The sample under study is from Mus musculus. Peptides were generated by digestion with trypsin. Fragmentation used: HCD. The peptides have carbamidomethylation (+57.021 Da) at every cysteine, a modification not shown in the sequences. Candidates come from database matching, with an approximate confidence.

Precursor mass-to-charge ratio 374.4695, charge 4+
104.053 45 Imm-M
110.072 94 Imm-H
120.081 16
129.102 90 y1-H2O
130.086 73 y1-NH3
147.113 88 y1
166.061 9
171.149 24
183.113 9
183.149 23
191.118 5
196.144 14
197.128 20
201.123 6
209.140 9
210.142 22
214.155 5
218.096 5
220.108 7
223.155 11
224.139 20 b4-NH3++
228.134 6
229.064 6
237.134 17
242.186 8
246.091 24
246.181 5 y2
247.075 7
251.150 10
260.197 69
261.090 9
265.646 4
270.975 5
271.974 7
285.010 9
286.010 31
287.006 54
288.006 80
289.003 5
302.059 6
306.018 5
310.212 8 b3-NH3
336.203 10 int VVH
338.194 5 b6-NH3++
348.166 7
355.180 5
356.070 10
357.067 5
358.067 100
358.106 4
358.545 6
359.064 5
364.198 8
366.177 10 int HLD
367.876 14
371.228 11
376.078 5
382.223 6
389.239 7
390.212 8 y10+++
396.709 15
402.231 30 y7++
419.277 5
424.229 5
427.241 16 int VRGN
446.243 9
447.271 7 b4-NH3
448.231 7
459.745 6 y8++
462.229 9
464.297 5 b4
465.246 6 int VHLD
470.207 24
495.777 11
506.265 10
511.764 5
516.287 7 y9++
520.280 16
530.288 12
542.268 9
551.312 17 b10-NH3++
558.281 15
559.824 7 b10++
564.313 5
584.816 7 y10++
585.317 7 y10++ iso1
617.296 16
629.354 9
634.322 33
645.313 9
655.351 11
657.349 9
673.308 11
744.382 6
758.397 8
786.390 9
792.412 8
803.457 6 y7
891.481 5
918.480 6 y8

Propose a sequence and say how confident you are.
  KVVHLDVRGNMVK (confidence 99%)

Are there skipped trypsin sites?
The enzyme failed to cut after K1 and R8, giving a count of 2.